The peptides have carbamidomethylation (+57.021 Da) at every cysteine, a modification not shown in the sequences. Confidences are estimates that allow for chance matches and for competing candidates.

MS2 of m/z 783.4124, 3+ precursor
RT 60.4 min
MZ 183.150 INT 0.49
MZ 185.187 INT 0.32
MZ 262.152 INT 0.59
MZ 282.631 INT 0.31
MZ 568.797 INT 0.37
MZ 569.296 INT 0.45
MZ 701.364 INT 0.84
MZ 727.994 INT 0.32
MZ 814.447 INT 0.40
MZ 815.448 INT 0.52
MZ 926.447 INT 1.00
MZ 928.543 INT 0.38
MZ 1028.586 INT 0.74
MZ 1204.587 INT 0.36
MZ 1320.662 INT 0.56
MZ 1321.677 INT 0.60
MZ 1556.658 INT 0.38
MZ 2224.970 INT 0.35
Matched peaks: 262.15 -> y2, 568.80 -> y10^2, 569.30 -> y10^2+i, 701.36 -> b6, 814.45 -> b7, 815.45 -> y15-H2O^2, 926.45 -> y8, 1028.59 -> b9, 1320.66 -> y12
Interpretation: RTNSLELLTPSPLGFTPFDSR
Chance of being right: 0.90
Modifications: none; Theoretical neutral mass: 2347.2172 Da; Precursor mass error: -0.8 ppm; Intensity explained: 61%; Source protein: Rab5 GDP/GTP exchange factor isoform X1 (LOC113504389, A0A7E5WP38); Position in protein: 566-586; Organism: Trichoplusia ni; Residues the ladder does not order: R1-E6, L8-T9, P10-S11, P12-L13, G14-D19, S20-R21

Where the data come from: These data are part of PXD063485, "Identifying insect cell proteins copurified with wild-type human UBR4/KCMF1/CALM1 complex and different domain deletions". Source organism: Trichoplusia ni. Complexes overexpressed in High Five cells, purified by HisTrap and size-exclusion chromatography; in-solution urea denaturation, DTT/IAA, digestion with trypsin, LysC or AspN (semi-specific N-terminal search); Orbitrap Exploris 480. Conditions of this sample: strain: High Five cells; material: purified recombinant human UBR4/KCMF1/CALM1 complex with copurified insect proteins; extract: HisTrap affinity and size-exclusion purification. Proteolytic enzyme: trypsin. Setup: Orbitrap Exploris 480, HCD.